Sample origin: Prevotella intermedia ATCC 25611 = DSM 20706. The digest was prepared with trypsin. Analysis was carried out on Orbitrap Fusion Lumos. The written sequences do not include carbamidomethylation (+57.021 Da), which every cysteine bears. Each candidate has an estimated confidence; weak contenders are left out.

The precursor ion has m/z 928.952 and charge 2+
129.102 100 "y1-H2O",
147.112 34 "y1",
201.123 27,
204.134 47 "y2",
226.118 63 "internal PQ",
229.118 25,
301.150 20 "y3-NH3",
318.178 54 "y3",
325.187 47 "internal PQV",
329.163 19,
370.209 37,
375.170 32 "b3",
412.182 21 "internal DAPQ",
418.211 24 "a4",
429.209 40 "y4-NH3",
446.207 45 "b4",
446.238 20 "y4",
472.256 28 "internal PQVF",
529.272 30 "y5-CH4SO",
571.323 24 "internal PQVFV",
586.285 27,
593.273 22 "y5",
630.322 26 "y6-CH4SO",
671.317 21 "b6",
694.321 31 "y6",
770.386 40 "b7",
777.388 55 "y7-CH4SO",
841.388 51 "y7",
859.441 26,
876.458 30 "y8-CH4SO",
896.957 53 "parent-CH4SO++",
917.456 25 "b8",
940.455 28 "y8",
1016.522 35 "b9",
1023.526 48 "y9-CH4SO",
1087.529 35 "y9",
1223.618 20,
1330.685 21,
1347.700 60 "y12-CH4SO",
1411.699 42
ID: KMDAPQVFVFTM(+15.99)QNGK - 0.99
Chemical formula: C82H129N21O24S2
Calculated mass: 1855.8961 Da
Backbone bonds with an ion: 12 of 15
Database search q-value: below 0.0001
Precursor neutral mass: 1855.889 Da
Stretches of unproven order: K1-D3, P5-Q6